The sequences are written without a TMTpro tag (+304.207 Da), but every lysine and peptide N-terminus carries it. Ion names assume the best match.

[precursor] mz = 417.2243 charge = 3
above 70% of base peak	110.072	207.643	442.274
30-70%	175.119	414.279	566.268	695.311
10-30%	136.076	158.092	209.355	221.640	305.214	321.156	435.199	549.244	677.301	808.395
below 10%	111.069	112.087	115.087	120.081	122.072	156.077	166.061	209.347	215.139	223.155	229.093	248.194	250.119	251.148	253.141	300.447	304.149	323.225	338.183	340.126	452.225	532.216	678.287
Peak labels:
- 175.119: y1 +R
- 338.183: y2 +Y
- 452.225: y3 +N
- 566.268: y4 +N
- 695.311: y5 +E
- 808.395: y6 +L
- 442.274: b1 +H
- 221.640: b1^2
- 158.092: y1-17
- 321.156: y2-17
- 435.199: y3-17
- 549.244: y4-17
- 677.301: y5-18
- 678.287: y5-17
- 414.279: a1
- 229.093: int. NN
- 110.072: imm H
- 112.087: imm R-17
- 136.076: imm Y
- 305.214: cleaved tag
Assignment: HLENNYR
ID confidence: secure
Alternative assignments: nothing close
Modifications: only the fixed ones; Calculated mass: 1248.6536 Da; Matched intensity: 72%; Bond coverage: 6 of 6; Organism: Homo sapiens; Observed mass: 1248.651 Da; Stretches of unproven order: none

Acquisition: The sample was obtained from Homo sapiens. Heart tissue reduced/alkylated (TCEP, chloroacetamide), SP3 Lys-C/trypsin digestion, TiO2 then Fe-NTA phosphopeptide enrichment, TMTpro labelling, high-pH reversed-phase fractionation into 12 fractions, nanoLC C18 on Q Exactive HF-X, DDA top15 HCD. The peptides result from digestion with trypsin. The instrument used was Q Exactive HF-X. Processing: isotope clusters collapsed and converted to charge 1; other peaks left as measured.